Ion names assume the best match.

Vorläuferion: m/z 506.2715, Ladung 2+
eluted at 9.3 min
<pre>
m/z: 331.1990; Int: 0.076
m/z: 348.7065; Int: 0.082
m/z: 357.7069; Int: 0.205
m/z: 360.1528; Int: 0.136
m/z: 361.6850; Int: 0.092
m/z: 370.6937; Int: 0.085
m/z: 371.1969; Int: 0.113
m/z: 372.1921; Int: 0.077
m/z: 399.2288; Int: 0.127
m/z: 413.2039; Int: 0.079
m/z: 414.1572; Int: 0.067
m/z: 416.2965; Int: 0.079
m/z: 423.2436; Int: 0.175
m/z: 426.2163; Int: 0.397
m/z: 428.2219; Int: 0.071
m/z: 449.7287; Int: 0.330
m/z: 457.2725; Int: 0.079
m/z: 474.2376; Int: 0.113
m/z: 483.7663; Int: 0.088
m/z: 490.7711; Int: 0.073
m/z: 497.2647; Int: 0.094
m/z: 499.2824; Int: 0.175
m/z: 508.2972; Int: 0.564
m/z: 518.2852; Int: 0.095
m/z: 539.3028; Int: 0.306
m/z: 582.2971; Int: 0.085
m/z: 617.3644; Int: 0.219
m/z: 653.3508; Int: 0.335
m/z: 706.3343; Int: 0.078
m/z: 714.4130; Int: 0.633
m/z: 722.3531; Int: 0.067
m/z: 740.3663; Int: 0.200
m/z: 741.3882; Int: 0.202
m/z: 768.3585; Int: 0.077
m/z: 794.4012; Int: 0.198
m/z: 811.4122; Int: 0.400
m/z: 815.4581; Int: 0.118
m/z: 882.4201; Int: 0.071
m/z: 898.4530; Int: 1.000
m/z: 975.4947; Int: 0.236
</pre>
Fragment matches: 426.2163 = y3; 539.3028 = y4; 653.3508 = y5; 740.3663 = y6; 370.6937 = y6++; 811.4122 = y7; 898.4530 = y8; 449.7287 = y8++; 361.6850 = y6-H2O++; 794.4012 = y7-NH3; 497.2647 = prec-H2O++; 360.1528 = internal SASN
Top hit: ISASNLHNR
Est. probability: 99%
Elemental formula: C41H70N16O14 | Cleavages seen: 6 of 8 | Neutral mass: 1010.528 Da | Residues the ladder does not order: H7-R9

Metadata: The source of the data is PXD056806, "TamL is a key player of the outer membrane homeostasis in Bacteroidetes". Organism: Flavobacterium johnsoniae. Experimental condition: medium: CYE medium. The enzyme used for digestion was trypsin. Measured on timsTOF Pro.